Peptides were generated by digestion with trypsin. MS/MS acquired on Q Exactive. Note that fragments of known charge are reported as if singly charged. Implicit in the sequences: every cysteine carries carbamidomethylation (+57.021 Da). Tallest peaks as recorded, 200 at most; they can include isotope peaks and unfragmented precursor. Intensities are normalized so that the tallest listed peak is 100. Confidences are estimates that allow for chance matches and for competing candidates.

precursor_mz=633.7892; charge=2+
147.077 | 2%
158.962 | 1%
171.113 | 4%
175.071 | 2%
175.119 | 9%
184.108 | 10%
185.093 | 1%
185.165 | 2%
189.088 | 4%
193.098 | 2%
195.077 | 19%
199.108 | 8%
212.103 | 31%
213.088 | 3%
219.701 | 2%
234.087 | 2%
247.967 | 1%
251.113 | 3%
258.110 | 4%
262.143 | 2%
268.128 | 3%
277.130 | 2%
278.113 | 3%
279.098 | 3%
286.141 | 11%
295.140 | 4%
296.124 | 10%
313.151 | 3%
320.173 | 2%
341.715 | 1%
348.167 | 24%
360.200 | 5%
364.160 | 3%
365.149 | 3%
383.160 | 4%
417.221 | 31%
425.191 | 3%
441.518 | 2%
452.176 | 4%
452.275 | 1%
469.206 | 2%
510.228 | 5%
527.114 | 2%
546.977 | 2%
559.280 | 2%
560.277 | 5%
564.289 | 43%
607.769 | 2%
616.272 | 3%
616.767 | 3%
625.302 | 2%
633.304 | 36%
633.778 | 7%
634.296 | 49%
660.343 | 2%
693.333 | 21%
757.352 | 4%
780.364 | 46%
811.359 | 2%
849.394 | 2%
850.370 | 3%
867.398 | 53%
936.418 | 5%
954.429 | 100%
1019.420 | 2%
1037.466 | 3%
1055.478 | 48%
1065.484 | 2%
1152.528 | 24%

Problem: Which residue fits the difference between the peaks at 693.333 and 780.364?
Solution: It works out to 87.031, which fits serine (S) (residue mass 87.032).

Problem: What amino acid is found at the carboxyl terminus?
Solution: Arginine (R)

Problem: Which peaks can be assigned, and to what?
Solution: 175.119 (y1), 360.200 (y3), 417.221 (y4), 564.289 (y5), 693.333 (y6), 780.364 (y7), 867.398 (y8), 954.429 (y9), 1055.478 (y10), 1152.528 (y11), 212.103 (b2), 313.151 (b3), 849.394 (y8-H2O), 936.418 (y9-H2O), 1037.466 (y10-H2O), 195.077 (b2-NH3), 295.140 (b3-H2O), 296.124 (b3-NH3), 383.160 (b4-NH3), 469.206 (b5-H2O), 184.108 (a2), 147.077 (internal-SS-CO), 171.113 (internal-PT-CO), 175.071 (internal-SS), 189.088 (internal-TS), 199.108 (internal-PT), 268.128 (internal-PTS-H2O), 286.141 (internal-PTS)

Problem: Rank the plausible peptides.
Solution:
#1 NPTSSSEFGGQR (prob. 99%)

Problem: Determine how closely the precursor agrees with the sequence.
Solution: Theory gives m/z 633.7891; the error is then +0.2 ppm.

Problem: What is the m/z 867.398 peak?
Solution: m/z 867.398 represents y8, namely the last 8 residues (SSEFGGQR), charge 1+.

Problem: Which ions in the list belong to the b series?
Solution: b2 and b3.

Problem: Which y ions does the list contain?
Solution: y1, y3, y4, y5, y6, y7, y8, y9, y10 and y11.